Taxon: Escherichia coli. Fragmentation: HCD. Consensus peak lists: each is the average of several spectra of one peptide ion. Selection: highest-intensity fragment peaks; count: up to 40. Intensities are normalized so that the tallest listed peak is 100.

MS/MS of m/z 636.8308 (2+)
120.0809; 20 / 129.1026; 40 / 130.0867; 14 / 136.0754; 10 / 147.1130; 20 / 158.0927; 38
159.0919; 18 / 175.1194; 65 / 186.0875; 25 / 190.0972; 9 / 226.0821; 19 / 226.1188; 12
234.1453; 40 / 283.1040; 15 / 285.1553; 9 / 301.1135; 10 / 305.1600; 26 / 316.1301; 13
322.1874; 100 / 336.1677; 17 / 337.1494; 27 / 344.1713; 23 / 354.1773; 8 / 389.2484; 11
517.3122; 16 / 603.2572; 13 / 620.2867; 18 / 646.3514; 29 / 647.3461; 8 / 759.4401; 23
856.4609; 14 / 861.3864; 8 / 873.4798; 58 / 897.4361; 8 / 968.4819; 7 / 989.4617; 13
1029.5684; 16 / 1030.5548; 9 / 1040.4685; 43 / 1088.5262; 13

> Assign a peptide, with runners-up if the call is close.
  ENGVNLEQTIR [99%]

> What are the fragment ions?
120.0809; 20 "?" / 129.1026; 40 "?" / 130.0867; 14 "?" / 136.0754; 10 "?" / 147.1130; 20 "?" / 158.0927; 38 "y1-NH3"
159.0919; 18 "?" / 175.1194; 65 "y1" / 186.0875; 25 "?" / 190.0972; 9 "?" / 226.0821; 19 "b2-H2O" / 226.1188; 12 "?"
234.1453; 40 "?" / 283.1040; 15 "b3-H2O" / 285.1553; 9 "?" / 301.1135; 10 "b3" / 305.1600; 26 "?" / 316.1301; 13 "?"
322.1874; 100 "?" / 336.1677; 17 "?" / 337.1494; 27 "?" / 344.1713; 23 "?" / 354.1773; 8 "?" / 389.2484; 11 "y3"
517.3122; 16 "y4" / 603.2572; 13 "?" / 620.2867; 18 "?" / 646.3514; 29 "y5" / 647.3461; 8 "y5 13C" / 759.4401; 23 "y6"
856.4609; 14 "y7-NH3" / 861.3864; 8 "?" / 873.4798; 58 "y7" / 897.4361; 8 "?" / 968.4819; 7 "?" / 989.4617; 13 "?"
1029.5684; 16 "y9" / 1030.5548; 9 "y9 13C" / 1040.4685; 43 "?" / 1088.5262; 13 "?"